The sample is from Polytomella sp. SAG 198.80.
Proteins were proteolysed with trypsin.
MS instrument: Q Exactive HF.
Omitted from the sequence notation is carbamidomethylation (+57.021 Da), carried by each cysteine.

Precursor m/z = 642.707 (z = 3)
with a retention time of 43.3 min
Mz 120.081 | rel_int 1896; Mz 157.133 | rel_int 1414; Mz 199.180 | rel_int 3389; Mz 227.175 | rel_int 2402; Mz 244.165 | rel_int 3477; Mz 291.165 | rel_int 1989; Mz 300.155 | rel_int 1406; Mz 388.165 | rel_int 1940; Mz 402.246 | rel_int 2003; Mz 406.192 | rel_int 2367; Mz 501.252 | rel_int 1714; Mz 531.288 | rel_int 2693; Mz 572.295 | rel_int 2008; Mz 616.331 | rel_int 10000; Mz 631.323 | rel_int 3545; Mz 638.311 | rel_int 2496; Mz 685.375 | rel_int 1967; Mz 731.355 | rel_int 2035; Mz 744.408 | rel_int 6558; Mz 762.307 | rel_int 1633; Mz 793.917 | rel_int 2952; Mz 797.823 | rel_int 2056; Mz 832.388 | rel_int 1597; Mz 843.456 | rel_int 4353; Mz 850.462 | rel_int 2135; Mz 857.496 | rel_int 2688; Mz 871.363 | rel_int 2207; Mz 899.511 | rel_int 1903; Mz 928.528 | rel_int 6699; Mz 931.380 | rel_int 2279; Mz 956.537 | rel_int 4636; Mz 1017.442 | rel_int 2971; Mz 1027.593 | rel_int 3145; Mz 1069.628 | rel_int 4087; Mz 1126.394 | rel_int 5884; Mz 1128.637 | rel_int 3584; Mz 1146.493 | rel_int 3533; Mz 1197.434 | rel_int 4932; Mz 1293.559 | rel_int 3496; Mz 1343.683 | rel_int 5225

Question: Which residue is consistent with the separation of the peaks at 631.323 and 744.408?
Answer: The gap is 113.085, which matches leucine or isoleucine (L/I), residue mass 113.084.

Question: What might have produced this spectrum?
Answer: LLLSAGDKTVAILCNIPK, probability 99%

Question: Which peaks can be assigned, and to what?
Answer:
- 199.180: a2
- 227.175: b2
- 244.165: y2
- 388.165: int(LCN)
- 501.252: int(ILCN)
- 631.323: y5
- 744.408: y6
- 793.917: y15^2
- 850.462: y16^2
- 857.496: y7
- 899.511: b9
- 928.528: y8
- 1027.593: y9
- 1069.628: b11
- 1128.637: y10